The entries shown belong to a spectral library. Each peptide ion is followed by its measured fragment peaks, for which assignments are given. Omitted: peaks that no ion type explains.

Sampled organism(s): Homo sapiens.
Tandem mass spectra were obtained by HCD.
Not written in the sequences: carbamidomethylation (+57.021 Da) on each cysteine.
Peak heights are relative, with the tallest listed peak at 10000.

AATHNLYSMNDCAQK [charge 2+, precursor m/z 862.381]
101.0717 <865> Imm-Q
110.0717 <10000> Imm-H
115.0877 <438> a2
129.1023 <5927> y1-H2O
130.0868 <960> y1-NH3
133.0438 <613> Imm-C(cam)
136.0762 <768> Imm-Y
143.0820 <765> b2
147.1127 <3893> y1
200.1046 <1823> AQ internal
211.1205 <1068> TH-CO internal
239.1153 <2479> TH internal
252.1088 <3385> HN internal
257.1619 <1842> y2-H2O
258.1466 <3102> y2-NH3
275.1730 <927> y2
346.2109 <2423> y3
353.1951 <2062> a4
363.1776 <1083> b4-H2O
365.1965 <548> HNL internal
381.1904 <2794> b4
466.2469 <697> THNL internal
478.2071 <1014> b5-NH3
495.2309 <5729> b5
506.2376 <3708> y4
580.3270 <1000> a6
608.3151 <3802> b6
621.2750 <1913> y5
732.3226 <694> y12-NH3^2
735.3112 <1888> y6
740.8268 <2449> y12^2
743.3874 <981> a7
754.3460 <641> b7-NH3
771.3842 <2784> b7
853.3788 <553> precursor-H2O^2
853.8821 <652> precursor-NH3^2
854.3823 <896> precursor-NH3^2 M+1
866.3538 <935> y7
953.3779 <5156> y8
1116.4507 <7682> y9
1229.5419 <3083> y10
1326.5634 <891> y11-NH3
1343.5837 <4271> y11
Reliability: very strong, 99%